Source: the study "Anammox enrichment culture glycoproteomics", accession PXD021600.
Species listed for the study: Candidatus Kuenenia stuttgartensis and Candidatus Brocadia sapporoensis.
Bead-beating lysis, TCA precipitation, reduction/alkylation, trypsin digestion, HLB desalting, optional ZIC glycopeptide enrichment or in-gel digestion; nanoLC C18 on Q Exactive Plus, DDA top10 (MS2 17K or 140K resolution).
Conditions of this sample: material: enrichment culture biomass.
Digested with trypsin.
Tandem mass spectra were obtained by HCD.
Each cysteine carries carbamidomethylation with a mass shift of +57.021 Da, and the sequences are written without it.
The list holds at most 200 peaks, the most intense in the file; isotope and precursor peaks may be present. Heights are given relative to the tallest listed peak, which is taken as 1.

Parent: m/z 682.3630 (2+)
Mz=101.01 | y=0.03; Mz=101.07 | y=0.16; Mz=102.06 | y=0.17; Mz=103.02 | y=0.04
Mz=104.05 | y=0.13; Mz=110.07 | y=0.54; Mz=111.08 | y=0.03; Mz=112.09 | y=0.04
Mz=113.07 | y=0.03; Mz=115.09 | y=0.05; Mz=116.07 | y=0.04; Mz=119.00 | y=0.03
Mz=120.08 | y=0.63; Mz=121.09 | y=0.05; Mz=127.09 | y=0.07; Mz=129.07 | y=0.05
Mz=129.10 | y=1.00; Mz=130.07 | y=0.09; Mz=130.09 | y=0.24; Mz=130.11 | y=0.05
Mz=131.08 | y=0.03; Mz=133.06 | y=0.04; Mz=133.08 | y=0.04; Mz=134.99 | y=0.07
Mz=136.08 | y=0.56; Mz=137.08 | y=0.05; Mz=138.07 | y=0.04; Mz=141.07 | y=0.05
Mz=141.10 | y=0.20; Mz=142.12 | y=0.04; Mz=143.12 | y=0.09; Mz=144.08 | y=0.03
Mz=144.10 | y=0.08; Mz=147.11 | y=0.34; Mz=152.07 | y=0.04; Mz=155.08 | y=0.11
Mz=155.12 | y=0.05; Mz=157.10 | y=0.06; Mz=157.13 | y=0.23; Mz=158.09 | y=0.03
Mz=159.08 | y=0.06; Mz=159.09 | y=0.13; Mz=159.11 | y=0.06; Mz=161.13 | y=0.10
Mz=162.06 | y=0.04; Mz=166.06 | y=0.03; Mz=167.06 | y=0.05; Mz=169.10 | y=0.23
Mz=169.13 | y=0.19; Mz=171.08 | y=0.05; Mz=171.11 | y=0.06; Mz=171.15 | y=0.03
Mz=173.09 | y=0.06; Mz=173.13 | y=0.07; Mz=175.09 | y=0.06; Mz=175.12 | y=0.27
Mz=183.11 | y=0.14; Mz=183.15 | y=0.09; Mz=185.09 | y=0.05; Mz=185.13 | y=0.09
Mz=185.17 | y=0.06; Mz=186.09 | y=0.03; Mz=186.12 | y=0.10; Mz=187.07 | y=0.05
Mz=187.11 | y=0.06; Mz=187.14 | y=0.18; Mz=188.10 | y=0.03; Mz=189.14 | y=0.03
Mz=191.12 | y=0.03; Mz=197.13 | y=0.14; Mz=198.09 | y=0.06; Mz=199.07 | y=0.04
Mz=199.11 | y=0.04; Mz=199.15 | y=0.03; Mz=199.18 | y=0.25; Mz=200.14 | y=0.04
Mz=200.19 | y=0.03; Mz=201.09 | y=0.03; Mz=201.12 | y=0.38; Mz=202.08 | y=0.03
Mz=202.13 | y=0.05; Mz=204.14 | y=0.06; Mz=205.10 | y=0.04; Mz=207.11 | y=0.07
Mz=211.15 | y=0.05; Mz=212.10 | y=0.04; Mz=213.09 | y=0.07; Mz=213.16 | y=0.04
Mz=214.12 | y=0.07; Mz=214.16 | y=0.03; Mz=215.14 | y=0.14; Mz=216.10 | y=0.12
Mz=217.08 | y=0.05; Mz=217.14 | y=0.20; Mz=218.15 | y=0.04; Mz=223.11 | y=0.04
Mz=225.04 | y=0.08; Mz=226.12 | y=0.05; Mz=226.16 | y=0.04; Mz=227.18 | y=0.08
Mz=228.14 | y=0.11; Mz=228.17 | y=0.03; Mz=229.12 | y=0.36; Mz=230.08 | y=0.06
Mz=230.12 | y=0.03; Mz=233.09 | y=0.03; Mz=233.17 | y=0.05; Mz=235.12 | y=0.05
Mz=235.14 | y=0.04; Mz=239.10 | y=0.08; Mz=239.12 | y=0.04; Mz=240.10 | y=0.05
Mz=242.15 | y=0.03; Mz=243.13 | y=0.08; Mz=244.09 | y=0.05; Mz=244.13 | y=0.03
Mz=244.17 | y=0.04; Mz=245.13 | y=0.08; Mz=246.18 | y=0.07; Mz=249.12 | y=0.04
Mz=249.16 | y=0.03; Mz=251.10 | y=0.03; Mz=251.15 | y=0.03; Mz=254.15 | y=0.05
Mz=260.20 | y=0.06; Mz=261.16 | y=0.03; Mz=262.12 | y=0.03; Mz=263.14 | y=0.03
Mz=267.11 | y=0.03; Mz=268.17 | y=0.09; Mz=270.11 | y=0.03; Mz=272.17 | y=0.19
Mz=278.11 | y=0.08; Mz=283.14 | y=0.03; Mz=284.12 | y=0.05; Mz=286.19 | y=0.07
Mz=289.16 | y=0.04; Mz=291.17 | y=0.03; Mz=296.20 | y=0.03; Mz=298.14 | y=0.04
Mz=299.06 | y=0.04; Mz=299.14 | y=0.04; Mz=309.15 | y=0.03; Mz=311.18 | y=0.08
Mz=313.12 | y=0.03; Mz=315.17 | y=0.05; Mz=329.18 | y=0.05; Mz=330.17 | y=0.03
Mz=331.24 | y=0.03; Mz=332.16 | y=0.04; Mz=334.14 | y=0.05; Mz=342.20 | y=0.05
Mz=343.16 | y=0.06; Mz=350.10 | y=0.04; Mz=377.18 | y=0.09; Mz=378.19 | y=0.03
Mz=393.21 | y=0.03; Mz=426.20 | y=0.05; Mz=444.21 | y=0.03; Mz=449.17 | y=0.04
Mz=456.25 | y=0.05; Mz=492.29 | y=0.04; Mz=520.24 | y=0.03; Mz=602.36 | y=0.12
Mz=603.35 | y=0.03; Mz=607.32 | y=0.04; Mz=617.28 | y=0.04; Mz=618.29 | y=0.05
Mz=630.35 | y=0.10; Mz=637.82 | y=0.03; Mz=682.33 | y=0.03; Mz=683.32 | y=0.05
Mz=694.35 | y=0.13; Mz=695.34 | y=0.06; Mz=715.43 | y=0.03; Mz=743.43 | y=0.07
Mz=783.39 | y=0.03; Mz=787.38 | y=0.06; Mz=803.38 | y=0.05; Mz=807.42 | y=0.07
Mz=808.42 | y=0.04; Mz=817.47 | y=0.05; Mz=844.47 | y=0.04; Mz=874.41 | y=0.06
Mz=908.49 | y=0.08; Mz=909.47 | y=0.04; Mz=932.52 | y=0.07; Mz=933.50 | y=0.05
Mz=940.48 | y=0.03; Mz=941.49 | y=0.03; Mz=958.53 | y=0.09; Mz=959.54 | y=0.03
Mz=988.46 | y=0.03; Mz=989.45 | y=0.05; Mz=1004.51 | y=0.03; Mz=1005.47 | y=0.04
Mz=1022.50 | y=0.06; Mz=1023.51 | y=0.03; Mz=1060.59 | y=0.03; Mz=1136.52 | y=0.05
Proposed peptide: LDINTLSDM(ox)VVK, high
PTMs: oxidation on M9 | Calculated monoisotopic mass: 1362.7065 Da | Error: +3.6 ppm | Explained intensity: 21% | Bond coverage: 9 of 11 | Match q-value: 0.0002 | Observed mass: 1362.711 Da
Assigned peaks: y(1)+ at 147.11 | y(2)+ at 246.18 | y(4)+ at 492.29 | y(5)+ at 607.32 | y(6)+ at 694.35 | y(7)+ at 807.42 | y(8)+ at 908.49 | b(2)+ at 229.12 | b(3)+ at 342.20 | b(4)+ at 456.25 | y(1)-H2O+ at 129.10 | y(1)-NH3+ at 130.09 | y(2)-H2O+ at 228.17 | y(6)-CH4SO+ at 630.35 | y(9)-CH4SO+ at 958.53 | y(9)-H2O+ at 1004.51 | a(2)+ at 201.12 | immonium M at 104.05 | y(1)-H2O+ 13C at 130.11 | a(2)+ 13C at 202.13 | y(7)+ 13C at 808.42 | y(9)-CH4SO+ 13C at 959.54